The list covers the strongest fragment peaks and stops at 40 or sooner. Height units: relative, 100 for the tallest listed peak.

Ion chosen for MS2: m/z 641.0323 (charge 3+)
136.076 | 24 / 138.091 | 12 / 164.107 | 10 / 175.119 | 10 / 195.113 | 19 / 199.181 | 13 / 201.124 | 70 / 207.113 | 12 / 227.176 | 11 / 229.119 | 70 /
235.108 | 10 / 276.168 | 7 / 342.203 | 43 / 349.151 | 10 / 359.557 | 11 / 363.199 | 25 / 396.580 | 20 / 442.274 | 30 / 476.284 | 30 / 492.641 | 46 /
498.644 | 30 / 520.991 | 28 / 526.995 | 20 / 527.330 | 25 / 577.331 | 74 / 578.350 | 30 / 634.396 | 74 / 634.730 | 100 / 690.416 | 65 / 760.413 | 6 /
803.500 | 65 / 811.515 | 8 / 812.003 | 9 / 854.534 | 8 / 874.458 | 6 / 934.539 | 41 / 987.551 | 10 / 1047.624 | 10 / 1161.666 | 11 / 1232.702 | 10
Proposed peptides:
1. DLLLAYANLMLLTLSTR | 0.99
Modified residues: none
Calculated mass: 1920.0754 Da
Precursor error: -0.2 ppm
Bonds covered: 13 of 16
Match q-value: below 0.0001
Source protein: E3 SUMO-protein ligase RanBP2 (Ranbp2, Q9ERU9)
Species: Mus musculus
Peak labels:
136.076,Imm-Y
175.119,y1
199.181,int. LL-CO
201.124,a2
207.113,int. AY-CO
227.176,int. LL
229.119,b2
235.108,int. AY
276.168,y2
342.203,b3
349.151,int. YAN
363.199,y3
476.284,y4
577.331,y5
690.416,y6
803.500,y7
934.539,y8
987.551,b9
1047.624,y9
1161.666,y10
1232.702,y11

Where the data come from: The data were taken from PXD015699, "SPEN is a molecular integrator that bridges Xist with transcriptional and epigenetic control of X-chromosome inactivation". Sampled organism(s): Mus musculus. The sample: material: nuclear extract; extract: GFP-trap immunoprecipitate. Proteins were subjected to digestion with trypsin. The mass spectrometer used was Q Exactive HF-X, with HCD as the fragmentation method.